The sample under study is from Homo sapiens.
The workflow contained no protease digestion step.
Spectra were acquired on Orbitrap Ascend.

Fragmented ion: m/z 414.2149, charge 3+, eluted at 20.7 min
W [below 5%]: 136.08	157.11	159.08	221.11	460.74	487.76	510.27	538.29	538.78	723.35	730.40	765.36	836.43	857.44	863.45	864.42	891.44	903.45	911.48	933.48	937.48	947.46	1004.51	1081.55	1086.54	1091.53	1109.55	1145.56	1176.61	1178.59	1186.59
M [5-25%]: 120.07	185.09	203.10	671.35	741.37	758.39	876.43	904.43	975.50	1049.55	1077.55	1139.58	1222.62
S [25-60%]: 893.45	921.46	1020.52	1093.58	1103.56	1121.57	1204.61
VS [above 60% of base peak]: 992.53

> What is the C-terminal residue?
T (threonine).

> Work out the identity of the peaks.
120.07: y1+ | 221.11: y2+ | 671.35: b6+ | 758.39: b7+ | 921.46: b8+ | 1020.52: b9+ | 1121.57: b10+ | 203.10: y2-H2O+ | 741.37: b7-NH3+ | 903.45: b8-H2O+ | 904.43: b8-NH3+ | 1103.56: b10-H2O+ | 730.40: a7+ | 992.53: a9+ | 1093.58: a10+ | 185.09: PS internal | 136.08: imm Y

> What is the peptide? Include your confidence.
RPSSSRSYVTT
Conf.: confident

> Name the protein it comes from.
Vimentin (VIM, P08670), residues 23 to 33.

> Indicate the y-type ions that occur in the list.
y1 and y2.

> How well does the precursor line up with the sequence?
Referenced to the computed m/z of 414.2142, the error is +1.7 ppm.

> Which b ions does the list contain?
b6, b7, b8, b9 and b10.